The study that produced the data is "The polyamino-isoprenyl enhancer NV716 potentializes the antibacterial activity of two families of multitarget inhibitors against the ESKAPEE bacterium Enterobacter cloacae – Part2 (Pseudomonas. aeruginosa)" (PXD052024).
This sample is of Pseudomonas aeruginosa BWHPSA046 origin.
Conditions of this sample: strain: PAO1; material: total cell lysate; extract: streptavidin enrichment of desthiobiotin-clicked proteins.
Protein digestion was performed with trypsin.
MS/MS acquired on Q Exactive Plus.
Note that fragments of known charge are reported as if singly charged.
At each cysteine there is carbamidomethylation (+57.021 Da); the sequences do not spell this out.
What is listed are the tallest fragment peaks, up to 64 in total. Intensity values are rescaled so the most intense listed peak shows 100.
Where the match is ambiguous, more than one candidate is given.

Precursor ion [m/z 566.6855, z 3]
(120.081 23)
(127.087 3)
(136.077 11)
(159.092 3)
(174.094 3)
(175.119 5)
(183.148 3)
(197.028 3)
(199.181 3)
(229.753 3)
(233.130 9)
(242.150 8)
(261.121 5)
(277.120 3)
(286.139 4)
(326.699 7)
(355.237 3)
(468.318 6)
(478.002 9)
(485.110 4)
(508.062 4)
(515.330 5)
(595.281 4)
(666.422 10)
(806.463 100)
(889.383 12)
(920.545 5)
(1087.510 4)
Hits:
#1 LPTLLQLIPGHGGLLR, 0.90
Modified residues: none | Error: -0.3 ppm | Bonds covered: 5 of 15 | From protein: 2-aminobenzoylacetyl-CoA thioesterase (pqsE, P20581) | Order not shown by the fragments: L1-Q6, P9-G10, G12-L15
Matched peaks:
mz,ion
175.119,y1
183.148,a2
242.150,internal LQ
326.699,y6^2
468.318,internal LLQL
515.330,y5
666.422,b6
806.463,y8